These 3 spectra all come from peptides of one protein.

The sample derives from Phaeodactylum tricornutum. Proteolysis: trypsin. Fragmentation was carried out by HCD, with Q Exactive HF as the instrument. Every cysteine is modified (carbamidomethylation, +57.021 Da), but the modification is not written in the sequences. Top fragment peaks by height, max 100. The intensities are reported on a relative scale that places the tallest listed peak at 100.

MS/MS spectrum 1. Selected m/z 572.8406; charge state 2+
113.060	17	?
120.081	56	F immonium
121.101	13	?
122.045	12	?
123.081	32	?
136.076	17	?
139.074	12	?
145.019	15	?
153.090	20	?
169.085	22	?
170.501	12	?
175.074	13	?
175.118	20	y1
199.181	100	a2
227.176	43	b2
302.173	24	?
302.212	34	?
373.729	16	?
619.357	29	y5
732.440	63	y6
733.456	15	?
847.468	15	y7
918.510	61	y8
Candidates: {"LIADLPTVFR": "99%"}

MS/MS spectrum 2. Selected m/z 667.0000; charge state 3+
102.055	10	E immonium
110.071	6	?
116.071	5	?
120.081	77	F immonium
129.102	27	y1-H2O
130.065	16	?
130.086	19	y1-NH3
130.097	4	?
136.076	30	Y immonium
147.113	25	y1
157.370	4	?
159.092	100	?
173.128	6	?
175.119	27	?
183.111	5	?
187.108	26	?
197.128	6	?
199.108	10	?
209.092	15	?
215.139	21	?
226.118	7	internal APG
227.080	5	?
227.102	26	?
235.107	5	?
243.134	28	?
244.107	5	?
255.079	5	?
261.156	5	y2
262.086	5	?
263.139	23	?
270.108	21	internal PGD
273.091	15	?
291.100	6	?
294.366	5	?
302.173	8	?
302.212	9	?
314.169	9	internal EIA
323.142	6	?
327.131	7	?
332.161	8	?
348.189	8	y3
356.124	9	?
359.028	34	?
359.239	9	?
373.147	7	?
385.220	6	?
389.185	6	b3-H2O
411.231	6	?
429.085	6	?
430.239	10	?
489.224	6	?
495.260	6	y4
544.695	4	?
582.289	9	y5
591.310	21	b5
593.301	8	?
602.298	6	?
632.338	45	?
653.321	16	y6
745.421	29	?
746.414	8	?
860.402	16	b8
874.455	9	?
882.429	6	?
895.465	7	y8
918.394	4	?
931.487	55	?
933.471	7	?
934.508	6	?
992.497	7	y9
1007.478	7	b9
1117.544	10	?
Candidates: {"KYDLAPGDFPEIASFSNK": "99%"}
Probable co-eluting peptide: DVWGELGSEALR [z=2] - y1 = 175.119, y3 = 359.239, y6 = 632.338, y7 = 745.421, y9 = 931.487

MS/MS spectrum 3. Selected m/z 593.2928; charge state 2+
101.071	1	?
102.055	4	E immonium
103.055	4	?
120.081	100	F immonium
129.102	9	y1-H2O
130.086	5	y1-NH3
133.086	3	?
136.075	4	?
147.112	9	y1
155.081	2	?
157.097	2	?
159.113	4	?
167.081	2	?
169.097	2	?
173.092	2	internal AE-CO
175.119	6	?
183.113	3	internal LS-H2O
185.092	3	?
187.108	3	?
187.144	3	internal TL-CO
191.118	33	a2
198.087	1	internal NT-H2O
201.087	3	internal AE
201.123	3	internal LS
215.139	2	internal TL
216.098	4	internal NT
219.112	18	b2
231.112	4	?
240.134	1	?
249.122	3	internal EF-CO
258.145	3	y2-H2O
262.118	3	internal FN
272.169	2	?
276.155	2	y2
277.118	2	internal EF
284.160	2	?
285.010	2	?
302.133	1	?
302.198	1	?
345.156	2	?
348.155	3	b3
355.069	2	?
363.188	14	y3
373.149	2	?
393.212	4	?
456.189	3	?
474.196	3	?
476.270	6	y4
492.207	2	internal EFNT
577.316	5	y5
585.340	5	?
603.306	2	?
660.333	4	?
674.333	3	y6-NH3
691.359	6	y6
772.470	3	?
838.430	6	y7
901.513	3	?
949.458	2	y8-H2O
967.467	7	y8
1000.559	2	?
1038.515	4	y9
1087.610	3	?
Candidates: {"FAEFNTLSEK": "99%"}

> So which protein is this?
Calmodulin (PHATRDRAFT_30394, B7GAU1).

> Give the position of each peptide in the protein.
LIADLPTVFR (336-345), KYDLAPGDFPEIASFSNK (350-367), FAEFNTLSEK (373-382).

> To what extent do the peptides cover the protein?
That is 38 of 559 residues, so 7%.